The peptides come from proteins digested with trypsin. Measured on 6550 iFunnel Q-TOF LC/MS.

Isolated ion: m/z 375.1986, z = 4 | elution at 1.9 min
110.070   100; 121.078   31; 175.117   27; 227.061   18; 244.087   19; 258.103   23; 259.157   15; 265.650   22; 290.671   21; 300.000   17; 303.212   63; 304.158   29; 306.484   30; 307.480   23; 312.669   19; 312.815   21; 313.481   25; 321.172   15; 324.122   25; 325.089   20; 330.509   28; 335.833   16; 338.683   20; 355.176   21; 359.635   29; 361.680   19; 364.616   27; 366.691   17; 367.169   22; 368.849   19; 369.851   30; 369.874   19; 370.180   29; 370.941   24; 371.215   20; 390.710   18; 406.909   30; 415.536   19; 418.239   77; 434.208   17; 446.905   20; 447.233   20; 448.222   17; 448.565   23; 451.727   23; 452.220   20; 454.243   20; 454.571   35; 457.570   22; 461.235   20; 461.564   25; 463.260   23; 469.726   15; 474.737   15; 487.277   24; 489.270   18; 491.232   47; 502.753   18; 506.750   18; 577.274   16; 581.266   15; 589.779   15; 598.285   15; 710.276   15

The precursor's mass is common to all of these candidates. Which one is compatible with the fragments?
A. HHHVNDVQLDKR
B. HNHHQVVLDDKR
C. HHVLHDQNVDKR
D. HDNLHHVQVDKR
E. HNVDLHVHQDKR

Option: C; peptide: HHVLHDQNVDKR.

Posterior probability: 99%
Peak identities: 110.070: imm. H, 175.117: y1, 259.157: y4++, 303.212: y2, 312.669: b5++, 370.180: b6++, 370.941: prec-NH3++++, 418.239: y3, 434.208: b7++, 454.243: y11+++, 487.277: b4, 491.232: b8++, 589.779: b10-NH3++, 598.285: b10++